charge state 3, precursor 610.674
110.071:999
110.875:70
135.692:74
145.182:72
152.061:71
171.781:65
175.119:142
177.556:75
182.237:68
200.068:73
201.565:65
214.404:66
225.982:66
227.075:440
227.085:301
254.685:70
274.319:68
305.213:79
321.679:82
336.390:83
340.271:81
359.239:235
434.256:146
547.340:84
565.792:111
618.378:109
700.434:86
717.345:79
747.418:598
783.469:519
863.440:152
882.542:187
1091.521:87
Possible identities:
* (tmtpro)-EIAEHVM(ox)LIDLAR 99%
Elemental formula: C74[13C]7H137N19[15N]2O24S
Explained intensity: 60%
Cleavages seen: 7 of 12
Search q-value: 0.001
Precursor neutral mass: 1829.000 Da
Annotation: 175.119 -> y1+ | 359.239 -> y3+ | 700.434 -> y6+ | 434.256 -> b1+ | 547.340 -> b2+ | 618.378 -> b3+ | 747.418 -> b4+ | 565.792 -> b7++ | 783.469 -> y7-CH4SO+ | 882.542 -> y8-CH4SO+ | 110.071 -> imm(H) | 305.213 -> cleaved tag

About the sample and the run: Digestion: trypsin. The instrument used was Orbitrap Exploris 480. Fragment m/z values are singly charged equivalents where a charge could be assigned, and as recorded otherwise.